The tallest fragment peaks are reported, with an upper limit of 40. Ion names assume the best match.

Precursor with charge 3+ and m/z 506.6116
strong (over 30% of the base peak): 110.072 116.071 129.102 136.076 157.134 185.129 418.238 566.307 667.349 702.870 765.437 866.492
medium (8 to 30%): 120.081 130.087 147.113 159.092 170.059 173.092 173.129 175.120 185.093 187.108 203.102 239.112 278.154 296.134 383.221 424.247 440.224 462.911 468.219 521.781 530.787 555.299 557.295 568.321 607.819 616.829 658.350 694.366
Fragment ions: 175.120 -> y1+ | 418.238 -> y4+ | 555.299 -> y5+ | 278.154 -> y5++ | 765.437 -> y7+ | 383.221 -> y7++ | 866.492 -> y8+ | 530.787 -> y10++ | 566.307 -> y11++ | 616.829 -> y12++ | 667.349 -> y13++ | 702.870 -> y14++ | 185.129 -> b2+ | 521.781 -> y10-H2O++ | 557.295 -> y11-H2O++ | 607.819 -> y12-H2O++ | 658.350 -> y13-H2O++ | 694.366 -> y14-NH3++ | 157.134 -> a2+ | 173.092 -> int AT | 185.093 -> int TT-H2O | 203.102 -> int TT | 239.112 -> int HT | 296.134 -> int GHT | 110.072 -> imm. H
Shortlist: {"LATTAGHTPLHTAAR": 0.99}
PTMs: none | Molecular formula: C65H108N22O20 | Calculated mass: 1516.8110 Da | Mass error: +1.3 ppm | Intensity explained: 72% | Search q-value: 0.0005 | Observed mass: 1516.813 Da

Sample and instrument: The specimen is from Mus musculus. Sample details: material: brain. Proteins were subjected to digestion with trypsin. Data were collected on Q Exactive.